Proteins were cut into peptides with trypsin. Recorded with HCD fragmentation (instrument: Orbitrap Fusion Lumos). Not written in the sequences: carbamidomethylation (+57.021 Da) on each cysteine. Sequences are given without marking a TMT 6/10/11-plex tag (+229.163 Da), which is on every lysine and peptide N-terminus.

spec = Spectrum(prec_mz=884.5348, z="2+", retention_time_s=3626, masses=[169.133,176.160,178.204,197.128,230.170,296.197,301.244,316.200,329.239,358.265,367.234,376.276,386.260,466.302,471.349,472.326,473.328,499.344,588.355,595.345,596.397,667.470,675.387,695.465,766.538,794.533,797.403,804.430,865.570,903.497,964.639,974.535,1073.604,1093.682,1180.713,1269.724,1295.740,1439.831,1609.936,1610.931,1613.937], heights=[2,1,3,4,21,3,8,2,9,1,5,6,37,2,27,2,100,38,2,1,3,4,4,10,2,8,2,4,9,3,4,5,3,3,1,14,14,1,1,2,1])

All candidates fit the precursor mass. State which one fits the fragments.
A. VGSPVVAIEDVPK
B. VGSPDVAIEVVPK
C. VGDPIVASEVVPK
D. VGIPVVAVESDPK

VGIPVVAVESDPK, option D.

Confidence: high
Explained peaks:
376.276  y1
473.328  y2
588.355  y3
675.387  y4
804.430  y5
903.497  y6
974.535  y7
1073.604  y8
1269.724  y10
1439.831  y12
329.239  b1
386.260  b2
499.344  b3
596.397  b4
695.465  b5
794.533  b6
865.570  b7
964.639  b8
1093.682  b9
1180.713  b10
1295.740  b11
301.244  a1
358.265  a2
471.349  a3
667.470  a5
766.538  a6
169.133  int(PV-CO)
197.128  int(PV)
296.197  int(PVV)
367.234  int(GIPV)
466.302  int(PVVAV)
595.345  int(PVVAVE)
230.170  cleaved tag